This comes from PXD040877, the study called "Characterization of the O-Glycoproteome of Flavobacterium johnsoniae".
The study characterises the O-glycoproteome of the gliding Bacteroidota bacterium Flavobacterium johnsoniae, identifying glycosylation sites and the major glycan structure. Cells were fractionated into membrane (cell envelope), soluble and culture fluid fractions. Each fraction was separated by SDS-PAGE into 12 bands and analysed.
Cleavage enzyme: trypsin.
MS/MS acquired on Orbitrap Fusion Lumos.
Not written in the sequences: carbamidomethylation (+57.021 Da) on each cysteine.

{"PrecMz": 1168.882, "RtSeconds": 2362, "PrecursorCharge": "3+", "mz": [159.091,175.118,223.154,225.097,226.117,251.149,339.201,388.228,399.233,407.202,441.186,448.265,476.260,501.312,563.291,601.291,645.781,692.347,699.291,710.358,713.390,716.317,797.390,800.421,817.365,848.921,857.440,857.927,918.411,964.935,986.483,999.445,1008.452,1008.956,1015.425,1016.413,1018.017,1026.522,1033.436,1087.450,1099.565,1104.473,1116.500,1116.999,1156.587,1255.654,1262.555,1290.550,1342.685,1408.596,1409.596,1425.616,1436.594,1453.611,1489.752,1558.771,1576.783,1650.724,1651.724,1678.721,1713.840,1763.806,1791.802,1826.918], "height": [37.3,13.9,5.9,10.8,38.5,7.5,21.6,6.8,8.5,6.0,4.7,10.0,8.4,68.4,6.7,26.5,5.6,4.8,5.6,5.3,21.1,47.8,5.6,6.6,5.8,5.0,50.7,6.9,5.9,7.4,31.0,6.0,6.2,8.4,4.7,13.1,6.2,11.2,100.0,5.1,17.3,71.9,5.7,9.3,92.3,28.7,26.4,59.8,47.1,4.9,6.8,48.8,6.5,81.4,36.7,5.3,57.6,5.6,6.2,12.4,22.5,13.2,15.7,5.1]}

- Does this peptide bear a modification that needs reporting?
  Nope.

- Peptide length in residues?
  A total of 32 residues.

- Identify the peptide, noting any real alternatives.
  RIESDDTTDAWYPQLHSFSVGLEGSPDLAAAR
Match confidence: firm, 99%
Other contenders: none found

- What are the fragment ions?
  159.091: imm. W; 175.118: y1; 223.154: int. LH-CO; 225.097: int. HS; 226.117: int. PQ; 251.149: int. LH; 339.201: int. PQL; 388.228: y4; 399.233: b3; 476.260: int. PQLH; 501.312: y5; 563.291: int. PQLHS; 601.291: b5; 645.781: b11²⁺; 699.291: b6-NH3; 710.358: int. PQLHSF; 713.390: y7; 716.317: b6; 800.421: y8; 817.365: b7; 848.921: y17-NH3²⁺; 857.440: y9; 918.411: b8; 964.935: b16²⁺; 986.483: y10; 999.445: b17-H2O²⁺; 1008.452: b17²⁺; 1008.956: b17²⁺ iso1; 1015.425: b9-H2O; 1016.413: b9-NH3; 1018.017: y20-NH3²⁺; 1026.522: y20²⁺; 1033.436: b9; 1087.450: b10-NH3; 1099.565: y11; 1104.473: b10; 1116.500: b19-H2O²⁺; 1116.999: b19-H2O²⁺ iso1; 1156.587: y12; 1255.654: y13; 1262.555: a11; 1290.550: b11; 1342.685: y14; 1425.616: a12; 1436.594: b12-NH3; 1453.611: b12; 1489.752: y15; 1558.771: y16-H2O; 1576.783: y16; 1650.724: a14; 1651.724: a14 iso1; 1678.721: b14; 1713.840: y17; 1763.806: a15; 1791.802: b15; 1826.918: y18

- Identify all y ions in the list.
  y1, y4, y5, y7, y8, y9, y10, y11, y12, y13, y14, y15, y16, y17, y18 and y20.

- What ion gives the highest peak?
  That peak, m/z 1033.436, is b9: the first 9 residues (RIESDDTTD), charge 1+.

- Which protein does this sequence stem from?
  asparagine synthase (glutamine-hydrolyzing) (Fjoh_2251, A5FHN9), residues 254 to 285.

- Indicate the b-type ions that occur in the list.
  b3, b5, b6, b7, b8, b9, b10, b11, b12, b14, b15, b16 and b17.